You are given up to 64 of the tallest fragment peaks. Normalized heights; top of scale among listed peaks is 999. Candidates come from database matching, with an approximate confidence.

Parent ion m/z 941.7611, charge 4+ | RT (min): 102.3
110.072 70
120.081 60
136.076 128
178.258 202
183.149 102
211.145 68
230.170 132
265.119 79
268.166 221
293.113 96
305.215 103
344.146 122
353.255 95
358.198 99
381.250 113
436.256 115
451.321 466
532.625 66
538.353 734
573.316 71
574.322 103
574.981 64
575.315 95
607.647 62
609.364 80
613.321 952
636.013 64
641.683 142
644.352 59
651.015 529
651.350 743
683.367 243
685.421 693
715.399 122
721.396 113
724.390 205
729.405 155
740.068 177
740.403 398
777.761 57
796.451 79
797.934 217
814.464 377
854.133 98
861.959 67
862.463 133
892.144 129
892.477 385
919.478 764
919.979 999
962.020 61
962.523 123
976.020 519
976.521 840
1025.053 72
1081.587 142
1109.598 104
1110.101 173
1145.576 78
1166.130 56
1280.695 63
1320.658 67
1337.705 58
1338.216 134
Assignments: 451.32 y1+; 538.35 y2+; 685.42 y3+; 814.46 y4+; 1320.66 y8+; 436.26 b1+; 573.32 b2+; 644.35 b3+; 358.20 b4++; 574.32 b7++; 729.41 b11++; 797.93 b12++; 861.96 b13++; 574.98 b13+++; 919.48 b14++; 613.32 b14+++; 976.02 b15++; 651.02 b15+++; 683.37 b16+++; 1109.60 b18++; 740.07 b18+++; 1166.13 b19++; 777.76 b19+++; 1337.71 b22++; 892.14 b22+++; 796.45 y4-H2O+; 183.15 int LP-CO; 211.15 int LP; 265.12 int YE-CO; 268.17 int PLG; 293.11 int YE; 344.15 int LDD; 381.25 int LPLG; 609.36 int PLGLLD; 110.07 imm H; 120.08 imm F; 136.08 imm Y; 305.22 intact tag; 575.32 b13+++ isotope; 651.35 b15+++ isotope; 740.40 b18+++ isotope; 862.46 b13++ isotope; 892.48 b22+++ isotope; 919.98 b14++ isotope; 976.52 b15++ isotope; 1110.10 b18++ isotope; 1338.22 b22++ isotope
Candidate: (tmtpro)-MHAAYIRPGGVHQDLPLGLLDDIYEFSK(tmtpro)
P(correct): 99%
Elemental formula: C160[13C]14H269N39[15N]4O47S
Theoretical neutral mass: 3763.0053 Da
Mass error: +2.7 ppm
Share of listed intensity explained: 87%
Cleavages seen: 19 of 27
Measured neutral mass: 3763.015 Da
Order taken from the database: Y5-R7, P8-V11, L17-G18, I23-Y24

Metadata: Sample source (organism): Mus musculus. The sample: material: heart. Enzyme used for proteolysis: trypsin. The mass spectrometer used was Orbitrap Fusion Lumos, with HCD as the fragmentation method.